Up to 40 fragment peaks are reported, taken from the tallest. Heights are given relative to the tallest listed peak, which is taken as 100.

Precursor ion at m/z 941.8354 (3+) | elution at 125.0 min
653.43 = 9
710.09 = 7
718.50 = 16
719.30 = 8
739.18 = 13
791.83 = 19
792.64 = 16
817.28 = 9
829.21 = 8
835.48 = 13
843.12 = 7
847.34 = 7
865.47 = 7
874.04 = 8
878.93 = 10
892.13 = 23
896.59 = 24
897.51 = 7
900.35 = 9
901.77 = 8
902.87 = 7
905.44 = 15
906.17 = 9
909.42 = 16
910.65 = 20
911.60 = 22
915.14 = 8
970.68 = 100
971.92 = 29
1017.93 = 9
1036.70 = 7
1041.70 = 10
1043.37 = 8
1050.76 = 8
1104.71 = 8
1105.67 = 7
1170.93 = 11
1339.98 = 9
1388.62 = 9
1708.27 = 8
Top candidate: IPASELQSPIWNVFAEAPSAVLENLK
Reliability: 60%
Other contenders: n/a
Measured neutral mass: 2822.484 Da
Fragment matches: b13^2+ (718.50); b14^2+ (791.83); b16^2+ (892.13); b9-H2O (905.44); y9 (970.68); b10 (1036.70); y10 (1041.70); y19^2+ (1043.37); b21^2+ (1104.71); y11 (1170.93); y13 (1388.62)

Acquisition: Sample origin: Gallus gallus. Sample conditions: strain: Lohmann Tradition laying hens; material: egg vitelline membrane; time: 0 days (freshly laid); treatment: none (freshly laid). Proteolytic enzyme: trypsin. These spectra were measured on LTQ Orbitrap Velos. The fragment scans are low resolution (about ±0.5 m/z).